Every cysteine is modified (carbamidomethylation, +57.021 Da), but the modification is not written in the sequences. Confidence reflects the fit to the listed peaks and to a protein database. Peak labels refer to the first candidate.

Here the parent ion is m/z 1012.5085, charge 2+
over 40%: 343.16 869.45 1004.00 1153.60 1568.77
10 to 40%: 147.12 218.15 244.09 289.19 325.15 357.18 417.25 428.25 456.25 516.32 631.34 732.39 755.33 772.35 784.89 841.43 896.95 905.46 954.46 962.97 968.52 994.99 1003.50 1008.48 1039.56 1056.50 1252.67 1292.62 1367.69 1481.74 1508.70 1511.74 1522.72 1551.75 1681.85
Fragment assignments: [(147.12, "y1"), (218.15, "y2"), (289.19, "y3"), (417.25, "y4"), (516.32, "y5"), (631.34, "y6"), (732.39, "y7"), (869.45, "y8"), (968.52, "y9"), (1039.56, "y10"), (1153.60, "y11"), (1252.67, "y12"), (1367.69, "y13"), (1481.74, "y14"), (1568.77, "y15"), (784.89, "y15++"), (1681.85, "y16"), (841.43, "y16++"), (905.46, "y17++"), (962.97, "y18++"), (343.16, "b3"), (456.25, "b4"), (772.35, "b7"), (1056.50, "b10"), (1292.62, "b12"), (1508.70, "b14"), (1551.75, "y15-NH3"), (896.95, "y17-NH3++"), (954.46, "y18-NH3++"), (325.15, "b3-H2O"), (755.33, "b7-NH3"), (428.25, "a4"), (1003.50, "prec-H2O++"), (1004.00, "prec-NH3++"), (244.09, "internal DQ"), (357.18, "internal DQL")]
Suggested sequence: VDQLSNDVNAVHTDVQAAK - confident, 99%
Modifications: none; Chemical formula: C84H138N26O32; Source protein: Major outer membrane lipoprotein Lpp (lpp, Q7N3U8); Residues: 41-59; Organism: Photorhabdus laumondii; Neutral mass: 2023.002 Da; Order taken from the database: none

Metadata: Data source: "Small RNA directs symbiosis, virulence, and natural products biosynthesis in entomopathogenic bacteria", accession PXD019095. This one is from Photorhabdus laumondii. Cell pellets lysed in deoxycholate buffer, reduced with TCEP, alkylated with chloroacetamide, trypsin digested, desalted on C18 spin columns; nanoLC C18 30 min gradient on Q Exactive Plus, label-free quantification. The protease here was trypsin.